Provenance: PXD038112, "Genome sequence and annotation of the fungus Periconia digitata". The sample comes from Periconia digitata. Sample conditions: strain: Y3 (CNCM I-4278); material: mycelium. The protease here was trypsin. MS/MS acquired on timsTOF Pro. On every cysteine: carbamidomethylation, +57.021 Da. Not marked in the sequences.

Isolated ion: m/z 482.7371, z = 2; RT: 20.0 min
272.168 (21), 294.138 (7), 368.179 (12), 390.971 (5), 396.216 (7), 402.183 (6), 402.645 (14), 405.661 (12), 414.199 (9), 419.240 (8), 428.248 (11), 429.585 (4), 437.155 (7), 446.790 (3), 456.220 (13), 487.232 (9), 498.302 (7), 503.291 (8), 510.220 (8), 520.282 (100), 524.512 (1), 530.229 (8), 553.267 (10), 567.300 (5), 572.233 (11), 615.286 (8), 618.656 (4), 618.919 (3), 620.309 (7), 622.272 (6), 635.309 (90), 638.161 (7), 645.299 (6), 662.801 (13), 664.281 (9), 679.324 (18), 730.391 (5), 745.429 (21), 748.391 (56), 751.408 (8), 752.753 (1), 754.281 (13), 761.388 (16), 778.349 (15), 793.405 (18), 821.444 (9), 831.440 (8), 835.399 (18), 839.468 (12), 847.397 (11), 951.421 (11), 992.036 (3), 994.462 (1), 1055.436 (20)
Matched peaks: 272.168 is y2, 419.240 is y3, 520.282 is y4, 635.309 is y5, 748.391 is y6
Candidate sequences:
#1 ESLDTFPR [99%]
Modified residues: none
Theoretical neutral mass: 963.4662 Da
Explained intensity: 38%
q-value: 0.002
Protein match: Glycine cleavage system P protein (PDIGIT_LOCUS13125, A0A9W4UR72)
Protein positions: 83-90
Measured neutral mass: 963.460 Da
Residues the ladder does not order: E1-S2, P7-R8